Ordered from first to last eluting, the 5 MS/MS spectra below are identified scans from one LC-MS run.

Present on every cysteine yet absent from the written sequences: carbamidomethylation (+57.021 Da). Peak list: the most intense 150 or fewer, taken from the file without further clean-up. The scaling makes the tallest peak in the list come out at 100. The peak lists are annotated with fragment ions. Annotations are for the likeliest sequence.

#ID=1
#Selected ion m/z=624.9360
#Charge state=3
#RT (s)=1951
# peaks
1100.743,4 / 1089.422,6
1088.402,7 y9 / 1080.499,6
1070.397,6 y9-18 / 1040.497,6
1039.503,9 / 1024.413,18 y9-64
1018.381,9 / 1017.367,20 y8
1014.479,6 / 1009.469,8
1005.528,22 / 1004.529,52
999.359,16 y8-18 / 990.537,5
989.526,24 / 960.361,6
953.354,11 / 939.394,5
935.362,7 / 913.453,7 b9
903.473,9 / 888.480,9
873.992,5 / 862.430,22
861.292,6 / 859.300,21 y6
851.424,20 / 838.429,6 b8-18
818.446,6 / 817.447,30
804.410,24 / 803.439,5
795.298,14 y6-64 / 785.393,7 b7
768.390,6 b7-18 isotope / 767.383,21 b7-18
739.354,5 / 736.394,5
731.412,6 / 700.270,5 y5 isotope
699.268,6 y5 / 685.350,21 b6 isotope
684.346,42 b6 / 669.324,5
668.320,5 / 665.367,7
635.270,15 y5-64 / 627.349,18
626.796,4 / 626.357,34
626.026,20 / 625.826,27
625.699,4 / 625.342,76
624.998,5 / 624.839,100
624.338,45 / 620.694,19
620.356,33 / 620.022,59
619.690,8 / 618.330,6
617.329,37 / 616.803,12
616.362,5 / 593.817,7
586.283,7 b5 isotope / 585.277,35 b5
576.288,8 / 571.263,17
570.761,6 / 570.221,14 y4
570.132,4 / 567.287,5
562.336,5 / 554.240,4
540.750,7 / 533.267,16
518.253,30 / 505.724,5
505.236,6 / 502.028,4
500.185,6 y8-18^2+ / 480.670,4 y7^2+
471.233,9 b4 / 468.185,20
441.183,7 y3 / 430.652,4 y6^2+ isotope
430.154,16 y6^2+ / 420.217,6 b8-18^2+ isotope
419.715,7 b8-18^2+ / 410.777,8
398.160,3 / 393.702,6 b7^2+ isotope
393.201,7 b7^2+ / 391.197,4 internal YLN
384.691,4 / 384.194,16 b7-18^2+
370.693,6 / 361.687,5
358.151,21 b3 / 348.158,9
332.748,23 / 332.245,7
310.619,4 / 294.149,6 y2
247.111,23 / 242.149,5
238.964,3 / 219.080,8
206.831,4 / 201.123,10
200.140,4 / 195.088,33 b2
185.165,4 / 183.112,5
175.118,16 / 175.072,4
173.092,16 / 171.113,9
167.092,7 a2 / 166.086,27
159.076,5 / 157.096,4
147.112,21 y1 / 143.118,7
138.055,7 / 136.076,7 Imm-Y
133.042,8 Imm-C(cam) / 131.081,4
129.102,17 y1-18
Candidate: GHYLNVTAGTCEEM[Oxidation]M[Oxidation]K (confidence 0.99)
Modified residues: oxidation on M14 and oxidation on M15
Mass error: +0.5 ppm
Bond coverage: 14 of 15
Taxon: Synechocystis sp.
Measured neutral mass: 1871.786 Da

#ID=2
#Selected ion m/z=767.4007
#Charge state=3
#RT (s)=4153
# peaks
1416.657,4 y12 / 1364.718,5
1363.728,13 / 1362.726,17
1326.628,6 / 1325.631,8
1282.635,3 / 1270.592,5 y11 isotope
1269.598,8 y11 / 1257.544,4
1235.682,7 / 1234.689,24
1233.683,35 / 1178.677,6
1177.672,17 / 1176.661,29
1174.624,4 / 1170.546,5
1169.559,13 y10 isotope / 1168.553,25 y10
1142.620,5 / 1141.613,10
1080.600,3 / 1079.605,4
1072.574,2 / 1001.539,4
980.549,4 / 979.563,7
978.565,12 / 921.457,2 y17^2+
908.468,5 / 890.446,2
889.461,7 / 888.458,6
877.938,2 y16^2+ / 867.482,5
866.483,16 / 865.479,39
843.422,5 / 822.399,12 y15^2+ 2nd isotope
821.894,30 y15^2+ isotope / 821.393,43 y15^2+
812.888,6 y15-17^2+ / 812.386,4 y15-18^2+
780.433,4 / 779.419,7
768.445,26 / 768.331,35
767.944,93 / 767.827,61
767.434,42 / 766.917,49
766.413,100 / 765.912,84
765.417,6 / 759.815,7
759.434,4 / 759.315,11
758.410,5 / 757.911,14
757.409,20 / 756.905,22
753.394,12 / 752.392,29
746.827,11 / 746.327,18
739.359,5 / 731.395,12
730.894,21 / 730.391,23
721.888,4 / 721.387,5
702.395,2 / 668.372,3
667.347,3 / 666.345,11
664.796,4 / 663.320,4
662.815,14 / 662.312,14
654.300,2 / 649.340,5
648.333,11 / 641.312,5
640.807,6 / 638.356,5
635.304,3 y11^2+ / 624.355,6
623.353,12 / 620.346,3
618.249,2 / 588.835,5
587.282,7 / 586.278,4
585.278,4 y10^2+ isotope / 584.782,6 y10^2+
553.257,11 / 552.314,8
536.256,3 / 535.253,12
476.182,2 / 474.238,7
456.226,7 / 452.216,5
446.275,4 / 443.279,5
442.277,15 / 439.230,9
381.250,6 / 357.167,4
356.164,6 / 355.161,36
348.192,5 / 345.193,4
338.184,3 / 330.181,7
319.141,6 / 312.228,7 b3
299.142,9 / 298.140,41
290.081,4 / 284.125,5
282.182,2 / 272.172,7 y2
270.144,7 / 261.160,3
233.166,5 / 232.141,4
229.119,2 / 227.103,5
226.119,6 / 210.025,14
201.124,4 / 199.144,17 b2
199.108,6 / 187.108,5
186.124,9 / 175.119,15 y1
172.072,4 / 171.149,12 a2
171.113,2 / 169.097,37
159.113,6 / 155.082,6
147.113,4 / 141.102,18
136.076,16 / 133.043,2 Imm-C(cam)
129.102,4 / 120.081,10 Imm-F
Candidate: VVLFSLPGAFTPTCSSNHLPR (confidence 0.99)
Modified residues: only the fixed ones
Mass error: +0.8 ppm
Bond coverage: 10 of 20
Taxon: Synechocystis sp.
Measured neutral mass: 2299.180 Da

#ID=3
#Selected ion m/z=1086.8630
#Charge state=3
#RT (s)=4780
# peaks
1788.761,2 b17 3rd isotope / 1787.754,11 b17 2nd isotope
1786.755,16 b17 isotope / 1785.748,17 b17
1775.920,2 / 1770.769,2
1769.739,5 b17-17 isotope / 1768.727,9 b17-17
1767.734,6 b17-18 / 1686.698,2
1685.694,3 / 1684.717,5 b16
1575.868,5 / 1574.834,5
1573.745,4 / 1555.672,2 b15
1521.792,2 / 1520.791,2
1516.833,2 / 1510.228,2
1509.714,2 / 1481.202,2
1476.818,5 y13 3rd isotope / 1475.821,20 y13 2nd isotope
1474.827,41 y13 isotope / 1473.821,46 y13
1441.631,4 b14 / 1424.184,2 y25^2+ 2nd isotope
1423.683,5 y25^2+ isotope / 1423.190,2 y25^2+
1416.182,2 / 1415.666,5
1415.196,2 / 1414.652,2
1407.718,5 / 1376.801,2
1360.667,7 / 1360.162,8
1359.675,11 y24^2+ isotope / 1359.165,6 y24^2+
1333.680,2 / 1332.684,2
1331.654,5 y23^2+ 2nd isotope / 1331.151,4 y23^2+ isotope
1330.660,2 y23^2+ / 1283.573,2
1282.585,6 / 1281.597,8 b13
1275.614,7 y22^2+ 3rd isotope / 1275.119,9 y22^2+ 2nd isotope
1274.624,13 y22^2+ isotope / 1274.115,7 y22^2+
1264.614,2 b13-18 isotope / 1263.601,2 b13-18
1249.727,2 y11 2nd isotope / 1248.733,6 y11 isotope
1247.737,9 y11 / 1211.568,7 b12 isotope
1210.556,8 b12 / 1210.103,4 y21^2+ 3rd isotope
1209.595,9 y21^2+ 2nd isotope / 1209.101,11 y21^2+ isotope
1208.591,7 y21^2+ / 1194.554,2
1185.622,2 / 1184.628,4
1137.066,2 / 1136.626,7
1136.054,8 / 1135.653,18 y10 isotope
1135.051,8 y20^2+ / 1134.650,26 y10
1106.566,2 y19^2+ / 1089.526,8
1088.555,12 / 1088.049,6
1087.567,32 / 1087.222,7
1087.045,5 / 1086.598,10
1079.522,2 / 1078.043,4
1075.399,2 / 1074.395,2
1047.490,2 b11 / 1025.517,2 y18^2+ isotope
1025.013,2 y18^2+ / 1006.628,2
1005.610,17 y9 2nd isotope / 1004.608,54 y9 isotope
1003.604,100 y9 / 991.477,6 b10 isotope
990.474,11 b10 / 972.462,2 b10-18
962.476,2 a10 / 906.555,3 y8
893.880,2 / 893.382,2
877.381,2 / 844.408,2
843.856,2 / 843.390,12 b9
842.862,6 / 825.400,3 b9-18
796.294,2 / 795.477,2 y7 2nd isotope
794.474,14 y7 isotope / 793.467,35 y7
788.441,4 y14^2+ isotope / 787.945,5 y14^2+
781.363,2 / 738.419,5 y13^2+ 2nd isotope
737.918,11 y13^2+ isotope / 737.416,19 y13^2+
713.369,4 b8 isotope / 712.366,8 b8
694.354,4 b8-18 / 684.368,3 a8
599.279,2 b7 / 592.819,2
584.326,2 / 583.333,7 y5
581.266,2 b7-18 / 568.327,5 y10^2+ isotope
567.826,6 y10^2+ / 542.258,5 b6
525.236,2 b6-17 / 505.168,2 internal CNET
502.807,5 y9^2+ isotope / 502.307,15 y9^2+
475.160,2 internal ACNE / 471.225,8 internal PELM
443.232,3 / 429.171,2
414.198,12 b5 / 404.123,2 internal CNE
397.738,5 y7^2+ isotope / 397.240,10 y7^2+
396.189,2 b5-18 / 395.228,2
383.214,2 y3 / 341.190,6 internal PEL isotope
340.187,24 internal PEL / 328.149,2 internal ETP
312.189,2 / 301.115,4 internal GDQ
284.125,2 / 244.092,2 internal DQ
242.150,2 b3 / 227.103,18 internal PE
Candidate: IGAGDQGLMFGYACNETPELMPLPISLAHR (confidence 0.99)
Modified residues: only the fixed ones
Mass error: +0.0 ppm
Bond coverage: 21 of 29
Taxon: Synechocystis sp.
Measured neutral mass: 3257.567 Da

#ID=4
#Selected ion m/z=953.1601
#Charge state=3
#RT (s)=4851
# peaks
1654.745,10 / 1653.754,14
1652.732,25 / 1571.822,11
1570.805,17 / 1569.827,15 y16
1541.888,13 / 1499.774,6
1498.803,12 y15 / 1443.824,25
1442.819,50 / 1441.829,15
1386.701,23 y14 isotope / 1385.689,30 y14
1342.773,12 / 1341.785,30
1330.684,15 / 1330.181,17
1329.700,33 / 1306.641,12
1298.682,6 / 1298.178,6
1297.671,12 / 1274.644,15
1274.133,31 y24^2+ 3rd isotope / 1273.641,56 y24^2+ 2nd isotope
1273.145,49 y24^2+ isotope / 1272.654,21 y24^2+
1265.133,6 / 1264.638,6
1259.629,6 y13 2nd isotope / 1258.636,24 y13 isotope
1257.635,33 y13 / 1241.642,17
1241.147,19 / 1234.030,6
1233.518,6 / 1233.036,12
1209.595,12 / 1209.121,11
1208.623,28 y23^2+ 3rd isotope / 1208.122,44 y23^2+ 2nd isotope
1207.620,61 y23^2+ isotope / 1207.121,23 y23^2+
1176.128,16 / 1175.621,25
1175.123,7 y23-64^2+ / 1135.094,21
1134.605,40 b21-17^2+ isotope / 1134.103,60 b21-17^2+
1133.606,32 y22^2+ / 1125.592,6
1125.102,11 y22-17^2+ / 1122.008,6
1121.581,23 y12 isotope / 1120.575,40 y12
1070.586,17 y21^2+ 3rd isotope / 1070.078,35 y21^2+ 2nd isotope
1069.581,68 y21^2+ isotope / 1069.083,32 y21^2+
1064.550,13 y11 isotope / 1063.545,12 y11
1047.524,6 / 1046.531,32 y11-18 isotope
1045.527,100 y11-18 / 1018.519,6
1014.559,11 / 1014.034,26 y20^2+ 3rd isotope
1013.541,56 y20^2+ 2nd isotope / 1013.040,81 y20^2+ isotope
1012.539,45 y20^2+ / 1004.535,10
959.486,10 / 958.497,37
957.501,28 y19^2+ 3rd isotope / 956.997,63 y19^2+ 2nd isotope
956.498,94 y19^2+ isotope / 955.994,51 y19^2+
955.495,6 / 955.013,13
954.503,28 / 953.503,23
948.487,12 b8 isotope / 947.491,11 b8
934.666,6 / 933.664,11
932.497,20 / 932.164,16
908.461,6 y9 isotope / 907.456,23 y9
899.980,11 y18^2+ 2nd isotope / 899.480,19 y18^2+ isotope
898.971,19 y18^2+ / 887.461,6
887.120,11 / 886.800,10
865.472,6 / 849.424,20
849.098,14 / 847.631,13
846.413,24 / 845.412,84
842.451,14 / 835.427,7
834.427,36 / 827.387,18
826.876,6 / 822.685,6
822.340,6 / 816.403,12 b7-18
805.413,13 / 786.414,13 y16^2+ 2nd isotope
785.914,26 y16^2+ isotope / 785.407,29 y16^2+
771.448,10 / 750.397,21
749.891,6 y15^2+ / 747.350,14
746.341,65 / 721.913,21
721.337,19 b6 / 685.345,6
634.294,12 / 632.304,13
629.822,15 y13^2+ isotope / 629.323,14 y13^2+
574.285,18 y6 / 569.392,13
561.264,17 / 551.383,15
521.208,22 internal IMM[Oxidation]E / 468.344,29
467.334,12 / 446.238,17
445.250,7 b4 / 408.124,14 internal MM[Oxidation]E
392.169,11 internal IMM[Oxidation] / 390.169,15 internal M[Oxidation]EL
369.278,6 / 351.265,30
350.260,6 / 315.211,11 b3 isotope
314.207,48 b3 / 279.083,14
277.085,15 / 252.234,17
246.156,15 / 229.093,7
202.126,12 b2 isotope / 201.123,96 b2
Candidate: TVIMM[Oxidation]ELINNIAIQHGGVSVFGGVGER (confidence 0.98)
Modified residues: oxidation on M5
Mass error: -1.5 ppm
Bond coverage: 16 of 26
Taxon: Synechocystis sp.
Measured neutral mass: 2856.458 Da

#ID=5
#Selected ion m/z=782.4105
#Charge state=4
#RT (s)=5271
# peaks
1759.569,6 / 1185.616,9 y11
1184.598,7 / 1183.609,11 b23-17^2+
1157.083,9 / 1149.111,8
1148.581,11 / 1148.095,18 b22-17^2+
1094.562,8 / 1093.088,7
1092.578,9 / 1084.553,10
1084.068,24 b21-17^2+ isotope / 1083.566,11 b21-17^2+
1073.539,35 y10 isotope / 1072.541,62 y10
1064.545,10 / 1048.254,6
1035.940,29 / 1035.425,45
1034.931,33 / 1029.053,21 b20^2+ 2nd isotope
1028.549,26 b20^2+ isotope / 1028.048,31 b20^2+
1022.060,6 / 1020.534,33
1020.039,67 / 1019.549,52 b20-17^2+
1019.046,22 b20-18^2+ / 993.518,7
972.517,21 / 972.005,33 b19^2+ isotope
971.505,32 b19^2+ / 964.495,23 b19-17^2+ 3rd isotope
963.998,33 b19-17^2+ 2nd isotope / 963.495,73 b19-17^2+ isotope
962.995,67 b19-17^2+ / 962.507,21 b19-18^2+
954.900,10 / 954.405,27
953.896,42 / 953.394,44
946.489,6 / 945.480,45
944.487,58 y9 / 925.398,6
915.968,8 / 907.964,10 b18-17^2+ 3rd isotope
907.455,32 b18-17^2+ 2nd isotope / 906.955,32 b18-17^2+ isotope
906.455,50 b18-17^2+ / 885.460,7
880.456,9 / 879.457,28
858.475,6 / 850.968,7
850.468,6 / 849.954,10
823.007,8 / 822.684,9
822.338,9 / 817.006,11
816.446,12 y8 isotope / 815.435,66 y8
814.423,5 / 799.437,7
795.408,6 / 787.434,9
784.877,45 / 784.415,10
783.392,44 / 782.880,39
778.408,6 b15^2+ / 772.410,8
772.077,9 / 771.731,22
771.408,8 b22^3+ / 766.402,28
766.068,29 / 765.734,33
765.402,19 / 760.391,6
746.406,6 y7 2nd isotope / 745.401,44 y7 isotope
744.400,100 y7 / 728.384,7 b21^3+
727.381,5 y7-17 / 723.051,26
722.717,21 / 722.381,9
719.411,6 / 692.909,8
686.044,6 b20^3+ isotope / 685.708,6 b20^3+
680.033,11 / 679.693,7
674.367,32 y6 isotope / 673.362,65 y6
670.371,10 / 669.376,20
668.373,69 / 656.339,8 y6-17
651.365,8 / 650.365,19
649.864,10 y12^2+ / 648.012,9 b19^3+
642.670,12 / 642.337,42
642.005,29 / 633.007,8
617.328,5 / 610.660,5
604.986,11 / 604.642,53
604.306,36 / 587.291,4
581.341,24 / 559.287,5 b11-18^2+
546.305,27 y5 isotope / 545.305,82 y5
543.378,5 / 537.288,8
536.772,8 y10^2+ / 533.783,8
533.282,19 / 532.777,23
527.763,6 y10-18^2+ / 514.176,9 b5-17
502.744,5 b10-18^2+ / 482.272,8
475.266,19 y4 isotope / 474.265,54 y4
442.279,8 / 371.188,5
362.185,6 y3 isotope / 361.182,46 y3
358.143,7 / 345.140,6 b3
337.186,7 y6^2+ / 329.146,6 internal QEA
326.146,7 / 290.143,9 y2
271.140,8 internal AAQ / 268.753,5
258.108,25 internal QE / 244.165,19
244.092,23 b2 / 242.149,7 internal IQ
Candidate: QDTGELLGAHIIGIHASDLIQEAAQAIADR (confidence 0.90)
Modified residues: none
Mass error: +0.8 ppm
Bond coverage: 14 of 29
Taxon: Synechocystis sp.
Measured neutral mass: 3125.613 Da

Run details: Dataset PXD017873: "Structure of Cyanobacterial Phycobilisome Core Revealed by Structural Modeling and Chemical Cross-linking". The sample material stems from Synechocystis sp. PCC 6803 substr. GT-S. The study aims to model the structure of the cyanobacterial phycobilisome core and its coupling to the photosystems. Isolated phycobilisome core preparations were cross-linked with an isotope-coded cross-linker, and the cross-links were identified by mass spectrometry. The cross-link restraints were combined with homology modeling. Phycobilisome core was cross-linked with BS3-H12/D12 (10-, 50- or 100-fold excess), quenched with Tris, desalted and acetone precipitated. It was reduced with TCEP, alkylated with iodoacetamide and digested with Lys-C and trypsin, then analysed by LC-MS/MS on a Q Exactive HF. Experimental condition: treatment: BS3 chemical cross-linking. Digested with trypsin. Note that the instrument was Q Exactive HF.